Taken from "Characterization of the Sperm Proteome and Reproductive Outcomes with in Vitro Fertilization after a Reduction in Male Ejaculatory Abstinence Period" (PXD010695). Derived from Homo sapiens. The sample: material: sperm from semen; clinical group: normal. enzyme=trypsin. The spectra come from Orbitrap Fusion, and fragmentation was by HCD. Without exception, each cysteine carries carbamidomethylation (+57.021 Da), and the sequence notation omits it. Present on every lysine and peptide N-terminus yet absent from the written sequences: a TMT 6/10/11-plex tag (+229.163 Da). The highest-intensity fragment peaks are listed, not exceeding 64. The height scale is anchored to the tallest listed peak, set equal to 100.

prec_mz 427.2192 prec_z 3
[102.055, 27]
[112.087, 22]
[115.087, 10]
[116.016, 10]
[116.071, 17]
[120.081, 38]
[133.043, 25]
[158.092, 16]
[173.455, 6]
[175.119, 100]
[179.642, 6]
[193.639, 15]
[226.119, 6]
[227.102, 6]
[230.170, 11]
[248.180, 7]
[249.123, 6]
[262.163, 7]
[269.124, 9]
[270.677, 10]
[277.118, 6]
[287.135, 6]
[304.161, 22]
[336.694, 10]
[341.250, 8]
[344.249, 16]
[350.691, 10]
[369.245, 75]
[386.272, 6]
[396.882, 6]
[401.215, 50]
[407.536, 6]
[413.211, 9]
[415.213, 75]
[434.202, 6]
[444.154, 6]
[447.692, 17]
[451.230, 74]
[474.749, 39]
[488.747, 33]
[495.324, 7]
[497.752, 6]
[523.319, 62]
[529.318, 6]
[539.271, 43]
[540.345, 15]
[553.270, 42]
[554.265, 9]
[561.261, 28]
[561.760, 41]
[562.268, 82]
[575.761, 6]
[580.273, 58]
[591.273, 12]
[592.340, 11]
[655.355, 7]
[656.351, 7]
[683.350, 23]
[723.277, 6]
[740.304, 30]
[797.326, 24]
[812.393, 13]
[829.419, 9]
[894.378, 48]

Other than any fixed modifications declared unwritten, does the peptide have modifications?
The answer is no.

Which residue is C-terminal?
The residue is arginine (R).

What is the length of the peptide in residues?
8 amino acid residues.

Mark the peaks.
102.055: imm(E), 112.087: imm(R-NH3), 120.081: imm(F), 133.043: imm(C(cam)), 158.092: y1-NH3, 175.119: y1, 193.639: b1^2, 226.119: y3^2, 230.170: intact tag, 249.123: int. EF-CO, 262.163: b3-NH3^2, 270.677: b3^2, 277.118: int. EF, 287.135: y2-NH3, 304.161: y2, 350.691: b4^2, 386.272: b1, 415.213: b5^2, 434.202: y3-NH3, 444.154: int. PGCE, 447.692: y7^2, 451.230: y3, 488.747: b6^2, 523.319: b3-NH3, 540.345: b3, 553.270: b7^2, 562.268: y4-H2O, 580.273: y4, 683.350: b4-NH3, 723.277: y5-NH3, 740.304: y5, 797.326: y6, 812.393: b5-NH3, 829.419: b5, 894.378: y7

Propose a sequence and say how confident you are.
RPGCEFER
P(correct): 99%

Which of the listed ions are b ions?
b1, b3, b4, b5, b6 and b7.

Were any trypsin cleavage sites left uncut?
No, none.

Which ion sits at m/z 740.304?
The peak at m/z 740.304 is assigned to y5, which represents the last 5 residues (CEFER), charge 1+.